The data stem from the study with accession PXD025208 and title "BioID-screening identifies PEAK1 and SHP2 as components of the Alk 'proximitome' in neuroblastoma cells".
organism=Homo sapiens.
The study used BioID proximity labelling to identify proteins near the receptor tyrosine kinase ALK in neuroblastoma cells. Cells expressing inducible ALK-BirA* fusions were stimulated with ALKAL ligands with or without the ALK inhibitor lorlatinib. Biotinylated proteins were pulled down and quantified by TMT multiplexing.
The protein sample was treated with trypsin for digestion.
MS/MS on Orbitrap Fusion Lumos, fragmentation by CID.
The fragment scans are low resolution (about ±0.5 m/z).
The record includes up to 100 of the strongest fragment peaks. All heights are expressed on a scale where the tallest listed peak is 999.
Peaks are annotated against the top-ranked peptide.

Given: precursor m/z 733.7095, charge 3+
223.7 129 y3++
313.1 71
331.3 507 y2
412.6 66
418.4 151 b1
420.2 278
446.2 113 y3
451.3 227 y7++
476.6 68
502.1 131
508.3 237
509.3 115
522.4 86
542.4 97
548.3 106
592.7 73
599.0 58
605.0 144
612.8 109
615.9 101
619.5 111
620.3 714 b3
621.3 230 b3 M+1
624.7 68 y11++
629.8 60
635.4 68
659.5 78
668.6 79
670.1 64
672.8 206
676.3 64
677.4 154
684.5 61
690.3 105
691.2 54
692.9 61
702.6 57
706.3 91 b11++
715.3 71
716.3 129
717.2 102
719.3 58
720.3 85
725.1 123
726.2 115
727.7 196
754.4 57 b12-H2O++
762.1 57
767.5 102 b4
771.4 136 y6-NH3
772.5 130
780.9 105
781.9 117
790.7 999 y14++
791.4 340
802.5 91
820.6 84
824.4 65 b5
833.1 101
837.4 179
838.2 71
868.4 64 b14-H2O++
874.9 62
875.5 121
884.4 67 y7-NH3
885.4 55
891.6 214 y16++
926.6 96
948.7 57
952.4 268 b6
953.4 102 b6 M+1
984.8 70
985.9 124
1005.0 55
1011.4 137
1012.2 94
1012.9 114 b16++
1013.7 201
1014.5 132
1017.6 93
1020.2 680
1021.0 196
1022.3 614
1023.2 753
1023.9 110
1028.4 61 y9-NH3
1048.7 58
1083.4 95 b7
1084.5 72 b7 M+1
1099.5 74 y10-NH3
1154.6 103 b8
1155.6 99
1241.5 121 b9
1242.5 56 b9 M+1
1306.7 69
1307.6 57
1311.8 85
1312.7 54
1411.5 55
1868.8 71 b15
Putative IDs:
1. [TMTpro]-ISDFGQMASGLNIDDRR (99%)
Calculated mass: 2198.1075 Da
Precursor mass error: -0.4 ppm
Explained intensity: 35%
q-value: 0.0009
Source protein: Microtubule-associated protein 2 (MAP2, P11137)
Residues: 1050-1066
Measured neutral mass: 2198.107 Da
Order not fixed by the main ion series: S2-D3, N12-D14